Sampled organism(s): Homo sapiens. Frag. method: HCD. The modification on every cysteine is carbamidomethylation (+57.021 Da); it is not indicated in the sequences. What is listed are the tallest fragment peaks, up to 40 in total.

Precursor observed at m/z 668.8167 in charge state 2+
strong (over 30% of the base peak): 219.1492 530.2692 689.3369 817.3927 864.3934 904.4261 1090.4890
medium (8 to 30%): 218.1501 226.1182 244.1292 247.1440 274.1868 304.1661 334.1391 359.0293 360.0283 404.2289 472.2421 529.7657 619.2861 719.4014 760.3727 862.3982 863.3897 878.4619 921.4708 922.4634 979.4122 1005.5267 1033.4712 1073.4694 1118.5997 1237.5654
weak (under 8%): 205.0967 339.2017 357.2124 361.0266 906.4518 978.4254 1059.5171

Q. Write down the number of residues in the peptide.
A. Number of residues: 13.

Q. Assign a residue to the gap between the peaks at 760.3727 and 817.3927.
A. They sit 57.0200 apart, and that matches glycine (G) (residue mass 57.0215).

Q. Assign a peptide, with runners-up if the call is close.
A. VFGQ(+0.98)SGAGNNWAK (prob. 99%)

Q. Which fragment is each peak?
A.
- 218.1501: y2 +AK
- 404.2289: y3 +W
- 689.3369: y6 +GNN
- 760.3727: y7 +A
- 817.3927: y8 +G
- 904.4261: y9 +S
- 1033.4712: y10 +Q(+0.98)
- 1090.4890: y11 +G
- 1237.5654: y12 +F
- 619.2861: y12++
- 247.1440: b2 +VF
- 304.1661: b3 +G
- 1073.4694: y11-NH3
- 219.1492: a2
- 205.0967: int. FG
- 334.1391: int. FGQ(+0.98)

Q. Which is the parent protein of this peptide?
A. Tubulin beta-4A chain (TUBB4A, P04350), residues 91 to 103; it is shared, with other genes numbering 4.

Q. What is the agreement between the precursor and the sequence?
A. Referenced to the computed m/z of 668.8177, the error is -1.4 ppm.

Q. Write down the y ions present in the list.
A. y2, y3, y6, y7, y8, y9, y10, y11 and y12.

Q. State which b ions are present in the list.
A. b2 and b3.